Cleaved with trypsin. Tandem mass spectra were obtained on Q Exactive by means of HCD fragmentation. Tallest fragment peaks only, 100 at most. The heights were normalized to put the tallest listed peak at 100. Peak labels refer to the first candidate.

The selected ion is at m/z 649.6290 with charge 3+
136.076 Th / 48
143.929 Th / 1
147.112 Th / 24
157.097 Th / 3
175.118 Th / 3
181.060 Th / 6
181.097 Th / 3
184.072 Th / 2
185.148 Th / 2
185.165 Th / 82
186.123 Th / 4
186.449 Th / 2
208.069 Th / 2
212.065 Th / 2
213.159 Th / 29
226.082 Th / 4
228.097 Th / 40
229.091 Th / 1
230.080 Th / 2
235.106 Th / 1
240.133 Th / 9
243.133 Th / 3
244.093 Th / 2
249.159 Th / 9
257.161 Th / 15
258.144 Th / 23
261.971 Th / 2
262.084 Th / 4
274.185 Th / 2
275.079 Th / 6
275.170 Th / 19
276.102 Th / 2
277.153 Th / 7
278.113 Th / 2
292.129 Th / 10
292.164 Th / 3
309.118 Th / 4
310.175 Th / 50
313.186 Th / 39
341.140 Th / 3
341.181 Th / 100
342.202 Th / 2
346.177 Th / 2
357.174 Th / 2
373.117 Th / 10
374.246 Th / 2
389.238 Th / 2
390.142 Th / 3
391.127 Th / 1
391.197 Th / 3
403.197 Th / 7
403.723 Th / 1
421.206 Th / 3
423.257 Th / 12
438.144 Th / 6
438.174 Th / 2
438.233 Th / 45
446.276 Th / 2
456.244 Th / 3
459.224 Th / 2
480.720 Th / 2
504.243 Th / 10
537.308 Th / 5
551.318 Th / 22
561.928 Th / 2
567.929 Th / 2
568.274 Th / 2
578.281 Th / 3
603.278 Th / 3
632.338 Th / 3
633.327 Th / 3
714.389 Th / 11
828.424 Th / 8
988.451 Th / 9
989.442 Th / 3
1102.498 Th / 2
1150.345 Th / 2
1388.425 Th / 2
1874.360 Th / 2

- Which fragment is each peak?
  imm Y at 136.076, y(1) at 147.112, a(2) at 185.165, b(2) at 213.159, EN-H2O internal at 226.082, NN internal at 229.091, IE internal at 243.133, EN internal at 244.093, YI-CO internal at 249.159, y(2)-H2O at 257.161, y(2)-NH3 at 258.144, NM[Oxidation] internal at 262.084, NC[Carbamidomethyl] internal at 275.079, y(2) at 275.170, M[Oxidation]Q internal at 276.102, YI internal at 277.153, NY internal at 278.113, YQ internal at 292.129, b(3) at 342.202, IEN internal at 357.174, ENM[Oxidation]-H2O internal at 373.117, NM[Oxidation]Q internal at 390.142, ENM[Oxidation] internal at 391.127, NYI internal at 391.197, y(3)-NH3 at 421.206, C[Carbamidomethyl]NY internal at 438.144, y(3) at 438.233, b(4) at 456.244, y(4) at 551.318, YIYQ internal at 568.274, b(5) at 603.278, y(6) at 828.424, y(7) at 988.451, y(8) at 1102.498

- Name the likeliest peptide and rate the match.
  1. VIENM[Oxidation]QNNC[Carbamidomethyl]NYIYQK, probability 0.99

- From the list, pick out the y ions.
  y1, y2, y3, y4, y6, y7 and y8.